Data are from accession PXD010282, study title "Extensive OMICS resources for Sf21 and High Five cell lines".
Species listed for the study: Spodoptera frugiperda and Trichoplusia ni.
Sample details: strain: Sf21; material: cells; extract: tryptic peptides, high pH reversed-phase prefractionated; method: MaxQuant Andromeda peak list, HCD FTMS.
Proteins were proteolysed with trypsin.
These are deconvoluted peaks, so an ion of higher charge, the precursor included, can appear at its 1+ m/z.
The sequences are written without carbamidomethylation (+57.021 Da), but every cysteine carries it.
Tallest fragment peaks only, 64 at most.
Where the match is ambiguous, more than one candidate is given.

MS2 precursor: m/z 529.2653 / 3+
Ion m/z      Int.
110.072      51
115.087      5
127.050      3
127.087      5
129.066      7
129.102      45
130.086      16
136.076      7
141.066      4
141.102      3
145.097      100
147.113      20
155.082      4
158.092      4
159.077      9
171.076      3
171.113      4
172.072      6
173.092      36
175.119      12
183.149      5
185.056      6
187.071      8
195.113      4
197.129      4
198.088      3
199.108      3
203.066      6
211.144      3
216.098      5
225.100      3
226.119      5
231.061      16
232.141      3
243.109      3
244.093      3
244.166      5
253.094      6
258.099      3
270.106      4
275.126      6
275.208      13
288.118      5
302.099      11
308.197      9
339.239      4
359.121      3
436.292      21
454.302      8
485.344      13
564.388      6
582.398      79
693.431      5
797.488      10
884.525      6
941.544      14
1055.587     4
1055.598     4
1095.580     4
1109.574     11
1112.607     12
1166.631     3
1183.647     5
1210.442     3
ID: TADDAGNGSSQPPIKK (prob. 0.99)
Mods: none; Calculated mass: 1584.7744 Da; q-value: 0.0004; Precursor neutral mass: 1584.774 Da; Residues the ladder does not order: T1-A2, S10-Q11, P13-I14
Ions assigned: int AG 129.07; y1-H2O 129.10; y1-NH3 130.09; a2 145.10; y1 147.11; b2-H2O 155.08; int AD-CO 159.08; int GN 172.07; b2 173.09; int PI-CO 183.15; int AD 187.07; int PP 195.11; int SQ-H2O 198.09; int DD-CO 203.07; int PI 211.14; int SQ 216.10; int QP 226.12; int DD 231.06; int AGN 243.11; int DAG 244.09; b3-H2O 270.11; y2 275.21; b3 288.12; int ADD 302.10; int PPI 308.20; int PIK 339.24; int DDAG 359.12; int PPIK 436.29; y4 485.34; y5 582.40; y6-NH3 693.43; y7 797.49; y8 884.53; y9 941.54; y10 1055.59; y11-NH3 1095.58; y11 1112.61; y12 1183.65